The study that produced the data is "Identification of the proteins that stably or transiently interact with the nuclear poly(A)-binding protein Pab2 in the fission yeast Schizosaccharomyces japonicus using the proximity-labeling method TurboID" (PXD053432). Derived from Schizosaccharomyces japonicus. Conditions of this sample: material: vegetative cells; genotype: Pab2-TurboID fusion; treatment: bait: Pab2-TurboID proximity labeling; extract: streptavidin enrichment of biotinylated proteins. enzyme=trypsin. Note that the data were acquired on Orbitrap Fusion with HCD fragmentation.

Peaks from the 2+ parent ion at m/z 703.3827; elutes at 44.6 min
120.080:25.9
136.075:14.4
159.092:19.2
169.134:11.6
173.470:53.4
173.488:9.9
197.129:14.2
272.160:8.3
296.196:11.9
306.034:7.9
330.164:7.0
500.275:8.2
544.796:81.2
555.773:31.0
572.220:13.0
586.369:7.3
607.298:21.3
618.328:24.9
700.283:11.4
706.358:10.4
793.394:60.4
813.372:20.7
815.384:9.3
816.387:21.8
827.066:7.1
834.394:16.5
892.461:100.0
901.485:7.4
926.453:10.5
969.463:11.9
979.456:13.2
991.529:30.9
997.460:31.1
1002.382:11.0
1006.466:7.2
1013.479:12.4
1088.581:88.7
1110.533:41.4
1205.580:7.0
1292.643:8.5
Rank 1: IGFPVVSVTETEK
Match probability: 99%
Modifications: none; Intensity explained: 54%; Cleavages seen: 7 of 12; Protein match: Aminopeptidase (ape2, B6JXP0); Position in protein: 466-478; Species: Schizosaccharomyces japonicus; Residues whose order the peaks leave open: I1-G2, T9-K13
Interpreted peaks:
120.080:25.9 <imm. F>
136.075:14.4 <?>
159.092:19.2 <?>
169.134:11.6 <internal-PV-28>
173.470:53.4 <?>
173.488:9.9 <?>
197.129:14.2 <internal-PV>
272.160:8.3 <?>
296.196:11.9 <internal-PVV>
306.034:7.9 <?>
330.164:7.0 <internal-VTE>
500.275:8.2 <?>
544.796:81.2 <y(10)(2+)>
555.773:31.0 <?>
572.220:13.0 <?>
586.369:7.3 <?>
607.298:21.3 <y(5)>
618.328:24.9 <y(11)(2+)>
700.283:11.4 <?>
706.358:10.4 <y(6)>
793.394:60.4 <y(7)>
813.372:20.7 <?>
815.384:9.3 <?>
816.387:21.8 <?>
827.066:7.1 <?>
834.394:16.5 <?>
892.461:100.0 <y(8)>
901.485:7.4 <?>
926.453:10.5 <?>
969.463:11.9 <?>
979.456:13.2 <?>
991.529:30.9 <y(9)>
997.460:31.1 <?>
1002.382:11.0 <?>
1006.466:7.2 <?>
1013.479:12.4 <?>
1088.581:88.7 <y(10)>
1110.533:41.4 <?>
1205.580:7.0 <?>
1292.643:8.5 <?>